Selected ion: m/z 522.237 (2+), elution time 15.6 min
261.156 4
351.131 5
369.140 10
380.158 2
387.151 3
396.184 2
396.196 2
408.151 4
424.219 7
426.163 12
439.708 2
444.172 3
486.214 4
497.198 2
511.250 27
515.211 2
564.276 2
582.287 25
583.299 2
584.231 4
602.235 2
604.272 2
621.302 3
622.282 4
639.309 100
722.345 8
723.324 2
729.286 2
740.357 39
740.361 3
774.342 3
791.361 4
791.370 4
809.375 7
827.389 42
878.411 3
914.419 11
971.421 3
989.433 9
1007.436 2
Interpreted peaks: 261.16 (y2 +NK), 424.22 (y3 +Y), 511.25 (y4 +S), 582.29 (y5 +A), 639.31 (y6 +G), 740.36 (y7 +T), 827.39 (y8 +S), 914.42 (y9 +S), 564.28 (y5-18), 621.30 (y6-18), 622.28 (y6-17), 722.35 (y7-18), 723.32 (y7-17), 809.38 (y8-18), 387.15 (b4-18), 444.17 (b5-18), 515.21 (b6-18), 602.24 (b7-18)
Match: ESSTGASYNK (very high, 99%)
PTMs: none
Chemical formula: C42H66N12O19
Backbone bonds with an ion: 8 of 9
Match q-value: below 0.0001
Neutral mass: 1042.459 Da

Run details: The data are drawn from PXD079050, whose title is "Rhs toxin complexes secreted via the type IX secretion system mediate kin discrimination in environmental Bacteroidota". The sample is from Chryseobacterium nematophagum. The proteins were cleaved with trypsin. The instrument in this experiment was timsTOF HT.